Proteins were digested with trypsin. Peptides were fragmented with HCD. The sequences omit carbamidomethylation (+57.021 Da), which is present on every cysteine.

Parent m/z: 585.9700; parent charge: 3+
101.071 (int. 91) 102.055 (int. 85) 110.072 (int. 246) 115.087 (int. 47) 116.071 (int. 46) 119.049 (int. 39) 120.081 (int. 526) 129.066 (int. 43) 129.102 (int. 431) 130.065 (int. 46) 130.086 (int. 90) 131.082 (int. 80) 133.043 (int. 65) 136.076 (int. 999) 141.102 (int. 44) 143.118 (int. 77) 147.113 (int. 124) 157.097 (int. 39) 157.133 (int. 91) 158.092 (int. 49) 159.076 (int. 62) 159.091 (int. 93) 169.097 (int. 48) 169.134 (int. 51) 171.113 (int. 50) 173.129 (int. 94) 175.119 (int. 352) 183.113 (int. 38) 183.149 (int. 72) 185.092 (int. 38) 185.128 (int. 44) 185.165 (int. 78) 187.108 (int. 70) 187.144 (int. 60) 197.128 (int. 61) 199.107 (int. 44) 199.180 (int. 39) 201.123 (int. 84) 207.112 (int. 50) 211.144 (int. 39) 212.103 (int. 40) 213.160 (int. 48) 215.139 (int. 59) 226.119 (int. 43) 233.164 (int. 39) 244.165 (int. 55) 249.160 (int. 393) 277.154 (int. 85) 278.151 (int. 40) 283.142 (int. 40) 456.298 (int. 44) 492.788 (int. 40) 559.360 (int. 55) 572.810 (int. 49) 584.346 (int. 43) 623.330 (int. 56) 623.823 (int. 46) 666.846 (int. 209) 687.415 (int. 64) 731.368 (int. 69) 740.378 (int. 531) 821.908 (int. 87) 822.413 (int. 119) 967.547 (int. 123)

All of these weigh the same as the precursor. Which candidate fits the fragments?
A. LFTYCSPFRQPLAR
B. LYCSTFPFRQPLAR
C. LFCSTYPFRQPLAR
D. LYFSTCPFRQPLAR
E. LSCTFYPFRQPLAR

LYFSTCPFRQPLAR, candidate D. Match counts for b and y ions: 5 for A, 7 for B, 5 for C, 10 for D and 6 for E.

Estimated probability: 99%
Assigned peaks:
101.071,immonium Q
120.081,immonium F
133.043,immonium C(cam)
136.076,immonium Y
157.133,internal-LA-28
158.092,y1-17
175.119,y1
183.149,internal-PL-28
185.128,internal-LA
211.144,internal-PL
226.119,internal-QP
249.160,a2
277.154,b2
456.298,y4
492.788,y8^2
572.810,y9^2
584.346,y5
623.330,y10^2
666.846,y11^2
731.368,y12-18^2
740.378,y12^2
821.908,y13^2
822.413,y13^2 13C
967.547,y8-17